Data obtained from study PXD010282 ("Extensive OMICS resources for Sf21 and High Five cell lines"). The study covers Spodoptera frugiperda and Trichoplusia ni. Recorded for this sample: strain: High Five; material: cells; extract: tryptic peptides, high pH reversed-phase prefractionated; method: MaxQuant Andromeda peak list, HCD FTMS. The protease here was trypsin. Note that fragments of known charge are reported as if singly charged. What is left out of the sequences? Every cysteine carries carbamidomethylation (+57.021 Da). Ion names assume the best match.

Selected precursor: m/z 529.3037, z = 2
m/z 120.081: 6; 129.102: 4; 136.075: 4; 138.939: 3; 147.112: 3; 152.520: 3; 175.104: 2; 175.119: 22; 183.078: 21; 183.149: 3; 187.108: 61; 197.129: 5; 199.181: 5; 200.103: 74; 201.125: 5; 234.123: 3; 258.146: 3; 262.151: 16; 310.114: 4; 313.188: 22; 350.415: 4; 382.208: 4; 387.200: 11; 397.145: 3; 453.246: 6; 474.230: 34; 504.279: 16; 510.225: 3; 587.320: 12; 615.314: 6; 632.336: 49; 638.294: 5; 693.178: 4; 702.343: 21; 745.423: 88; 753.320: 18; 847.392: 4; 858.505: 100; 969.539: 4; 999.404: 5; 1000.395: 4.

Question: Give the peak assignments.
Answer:
  858.505 y7
  745.423 y6
  200.103 b2
  632.336 y5
  313.188 b3
  175.119 y1
  183.078 b2-17
  262.151 y2
  504.279 y4
  615.314 y5-17
  969.539 y8-17

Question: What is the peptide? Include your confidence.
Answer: AQIIQLESR (99%)

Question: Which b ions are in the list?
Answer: b2 and b3.

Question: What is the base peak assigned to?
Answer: That's y7 at m/z 858.505, in other words the last 7 residues (IIQLESR), charge 1+.

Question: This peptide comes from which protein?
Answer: Mitotic spindle assembly checkpoint protein MAD1 (LOC113504159, A0A7E5WPQ0, Trichoplusia ni), residues 105 to 113.

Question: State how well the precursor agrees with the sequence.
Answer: We calculate m/z 529.3037, so the error is +0.1 ppm.